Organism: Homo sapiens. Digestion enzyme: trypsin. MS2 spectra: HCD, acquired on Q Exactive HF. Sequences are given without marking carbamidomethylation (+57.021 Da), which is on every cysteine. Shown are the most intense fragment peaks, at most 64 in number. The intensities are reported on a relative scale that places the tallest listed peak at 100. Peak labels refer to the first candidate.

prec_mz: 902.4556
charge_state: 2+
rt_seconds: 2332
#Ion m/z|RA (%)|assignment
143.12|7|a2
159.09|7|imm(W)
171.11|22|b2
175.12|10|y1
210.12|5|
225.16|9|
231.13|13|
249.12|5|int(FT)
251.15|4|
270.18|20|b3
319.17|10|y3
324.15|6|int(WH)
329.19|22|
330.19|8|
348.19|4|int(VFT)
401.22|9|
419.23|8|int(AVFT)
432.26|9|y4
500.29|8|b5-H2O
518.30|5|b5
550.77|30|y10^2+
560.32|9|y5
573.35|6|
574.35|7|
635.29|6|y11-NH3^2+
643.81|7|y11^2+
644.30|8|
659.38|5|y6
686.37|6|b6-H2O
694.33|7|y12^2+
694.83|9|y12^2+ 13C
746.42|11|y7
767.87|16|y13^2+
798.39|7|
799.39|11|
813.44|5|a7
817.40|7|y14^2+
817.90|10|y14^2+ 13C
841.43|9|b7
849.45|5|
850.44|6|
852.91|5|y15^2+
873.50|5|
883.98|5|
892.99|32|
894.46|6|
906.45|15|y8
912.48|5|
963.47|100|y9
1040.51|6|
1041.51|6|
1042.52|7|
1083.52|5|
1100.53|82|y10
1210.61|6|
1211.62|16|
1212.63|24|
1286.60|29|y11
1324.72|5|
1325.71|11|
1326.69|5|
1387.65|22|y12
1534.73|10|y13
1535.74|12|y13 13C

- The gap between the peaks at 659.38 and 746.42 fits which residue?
  Subtraction gives 87.04, which matches the residue mass of serine (S) (87.03).

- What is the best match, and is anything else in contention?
  * VAVFTWHGCSVQLSGR 99%